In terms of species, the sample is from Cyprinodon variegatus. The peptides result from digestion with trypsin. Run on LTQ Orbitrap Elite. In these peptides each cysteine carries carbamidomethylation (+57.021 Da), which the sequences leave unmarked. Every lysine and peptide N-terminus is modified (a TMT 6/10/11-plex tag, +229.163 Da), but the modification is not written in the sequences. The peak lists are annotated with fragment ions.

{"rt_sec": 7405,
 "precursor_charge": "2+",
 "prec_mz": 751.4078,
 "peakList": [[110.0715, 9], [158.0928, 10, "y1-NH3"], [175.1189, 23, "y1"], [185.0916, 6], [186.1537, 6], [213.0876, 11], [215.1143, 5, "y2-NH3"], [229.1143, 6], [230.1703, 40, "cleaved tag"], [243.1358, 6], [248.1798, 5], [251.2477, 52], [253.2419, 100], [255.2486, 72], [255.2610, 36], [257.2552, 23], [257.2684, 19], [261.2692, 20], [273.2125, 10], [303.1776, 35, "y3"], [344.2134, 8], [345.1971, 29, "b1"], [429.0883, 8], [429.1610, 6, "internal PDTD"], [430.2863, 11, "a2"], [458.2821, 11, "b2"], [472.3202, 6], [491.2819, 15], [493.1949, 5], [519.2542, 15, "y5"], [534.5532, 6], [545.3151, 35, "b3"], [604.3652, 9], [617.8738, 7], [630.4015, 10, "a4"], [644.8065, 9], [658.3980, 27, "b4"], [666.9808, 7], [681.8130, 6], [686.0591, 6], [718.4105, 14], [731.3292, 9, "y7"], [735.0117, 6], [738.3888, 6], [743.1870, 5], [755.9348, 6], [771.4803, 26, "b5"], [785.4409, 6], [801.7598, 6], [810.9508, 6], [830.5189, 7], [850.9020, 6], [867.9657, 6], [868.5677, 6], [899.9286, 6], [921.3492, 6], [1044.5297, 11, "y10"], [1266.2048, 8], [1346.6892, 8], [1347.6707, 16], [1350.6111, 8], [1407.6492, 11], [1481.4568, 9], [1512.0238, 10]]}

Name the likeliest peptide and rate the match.
DLSLLPDTDAGR (confidence 99%)

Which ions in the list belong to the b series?
b1, b2, b3, b4 and b5.

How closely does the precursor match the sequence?
Theoretical m/z 751.4066; mass error +1.6 ppm.

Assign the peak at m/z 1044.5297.
For m/z 1044.5297, the assignment is y10: the last 10 residues (SLLPDTDAGR), charge 1+.

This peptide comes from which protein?
Regulator of microtubule dynamics protein 1 (A0A3Q2DIT2), residues 125 to 136.